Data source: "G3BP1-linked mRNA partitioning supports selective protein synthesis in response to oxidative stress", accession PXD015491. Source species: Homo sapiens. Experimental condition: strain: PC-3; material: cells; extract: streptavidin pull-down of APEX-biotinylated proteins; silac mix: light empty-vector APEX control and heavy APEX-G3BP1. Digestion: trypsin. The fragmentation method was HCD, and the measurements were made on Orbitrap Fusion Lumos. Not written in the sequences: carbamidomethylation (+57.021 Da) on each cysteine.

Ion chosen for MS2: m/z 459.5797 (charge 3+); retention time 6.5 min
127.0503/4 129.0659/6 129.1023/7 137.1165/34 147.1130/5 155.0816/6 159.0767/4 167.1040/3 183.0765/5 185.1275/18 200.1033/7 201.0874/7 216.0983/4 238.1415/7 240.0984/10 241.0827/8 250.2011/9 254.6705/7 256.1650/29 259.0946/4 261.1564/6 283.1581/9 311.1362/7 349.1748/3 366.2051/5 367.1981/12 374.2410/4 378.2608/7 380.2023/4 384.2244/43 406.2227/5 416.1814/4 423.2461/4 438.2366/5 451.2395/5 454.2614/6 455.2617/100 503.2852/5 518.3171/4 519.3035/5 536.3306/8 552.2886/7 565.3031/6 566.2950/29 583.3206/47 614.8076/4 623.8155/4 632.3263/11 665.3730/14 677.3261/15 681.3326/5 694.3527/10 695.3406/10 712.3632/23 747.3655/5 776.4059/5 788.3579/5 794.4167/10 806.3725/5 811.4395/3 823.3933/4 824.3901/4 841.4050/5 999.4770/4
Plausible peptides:
1) LK[+8.0142]QSAEEQAQAR[+10.0083] (prob. 99%)
Formula: C43[13C]12H95N13[15N]6O21 | Precursor mass error: -0.1 ppm | Intensity explained: 70% | Backbone bonds with an ion: 10 of 11 | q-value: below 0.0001 | From protein: Plectin (PLEC, Q15149) | Location: 2254-2265 | Organism: Homo sapiens | Order not fixed by the main ion series: S4-A5
Peak labels:
127.0503/4[?] 129.0659/6[?] 129.1023/7[?] 137.1165/34[?] 147.1130/5[?] 155.0816/6[?] 159.0767/4[int(SA)] 167.1040/3[?] 183.0765/5[int(AE-H2O)] 185.1275/18[y1] 200.1033/7[int(QA)] 201.0874/7[int(AE)] 216.0983/4[int(QS)] 238.1415/7[?] 240.0984/10[?] 241.0827/8[int(EE-H2O)] 250.2011/9[b2] 254.6705/7[?] 256.1650/29[y2] 259.0946/4[int(EE)] 261.1564/6[?] 283.1581/9[?] 311.1362/7[?] 349.1748/3[?] 366.2051/5[?] 367.1981/12[y3-NH3] 374.2410/4[?] 378.2608/7[b3] 380.2023/4[?] 384.2244/43[y3] 406.2227/5[?] 416.1814/4[int(QSAE)] 423.2461/4[int(K[+8.0142]QSA)] 438.2366/5[y4-NH3] 451.2395/5[?] 454.2614/6[?] 455.2617/100[y4] 503.2852/5[?] 518.3171/4[b5-H2O] 519.3035/5[b5-NH3] 536.3306/8[b5] 552.2886/7[b10-H2O 2+] 565.3031/6[?] 566.2950/29[y5-NH3] 583.3206/47[y5] 614.8076/4[?] 623.8155/4[y11-NH3 2+] 632.3263/11[y11 2+] 665.3730/14[b6] 677.3261/15[?] 681.3326/5[?] 694.3527/10[y6-H2O] 695.3406/10[y6-NH3] 712.3632/23[y6] 747.3655/5[?] 776.4059/5[b7-H2O] 788.3579/5[?] 794.4167/10[b7] 806.3725/5[?] 811.4395/3[?] 823.3933/4[y7-H2O] 824.3901/4[?] 841.4050/5[y7] 999.4770/4[y9]